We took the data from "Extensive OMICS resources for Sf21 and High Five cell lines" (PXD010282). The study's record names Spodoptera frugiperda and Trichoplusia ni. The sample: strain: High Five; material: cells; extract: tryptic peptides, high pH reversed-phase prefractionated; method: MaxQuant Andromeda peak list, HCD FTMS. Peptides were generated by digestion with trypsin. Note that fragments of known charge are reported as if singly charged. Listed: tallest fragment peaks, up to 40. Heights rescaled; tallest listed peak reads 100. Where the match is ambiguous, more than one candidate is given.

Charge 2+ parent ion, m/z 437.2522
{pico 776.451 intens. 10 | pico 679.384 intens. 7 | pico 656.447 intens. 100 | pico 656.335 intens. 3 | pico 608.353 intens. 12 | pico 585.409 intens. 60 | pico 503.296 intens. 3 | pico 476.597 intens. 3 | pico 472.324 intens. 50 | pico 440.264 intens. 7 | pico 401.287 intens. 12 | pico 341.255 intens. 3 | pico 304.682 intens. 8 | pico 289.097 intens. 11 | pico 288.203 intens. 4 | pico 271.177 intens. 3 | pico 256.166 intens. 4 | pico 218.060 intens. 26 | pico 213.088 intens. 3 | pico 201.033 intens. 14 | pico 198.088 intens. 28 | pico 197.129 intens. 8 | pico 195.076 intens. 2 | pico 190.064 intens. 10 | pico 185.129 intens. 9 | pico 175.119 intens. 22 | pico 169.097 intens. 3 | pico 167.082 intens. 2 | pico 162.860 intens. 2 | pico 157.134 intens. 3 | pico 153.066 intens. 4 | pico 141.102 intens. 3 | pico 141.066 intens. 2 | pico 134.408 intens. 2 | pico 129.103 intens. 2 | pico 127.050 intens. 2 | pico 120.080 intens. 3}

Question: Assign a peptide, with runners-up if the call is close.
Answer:
1. GC[Carbamidomethyl]ALALLR | 0.99

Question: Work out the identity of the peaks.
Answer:
| m/z | ion |
|---|---|
| 656.447 | y6 |
| 585.409 | y5 |
| 472.324 | y4 |
| 218.060 | b2 |
| 175.119 | y1 |
| 401.287 | y3 |
| 289.097 | b3 |
| 190.064 | a2 |
| 185.129 | int. AL |
| 256.166 | int. ALA |
| 288.203 | y2 |
| 157.134 | int. AL-CO |
| 271.177 | y2-NH3 |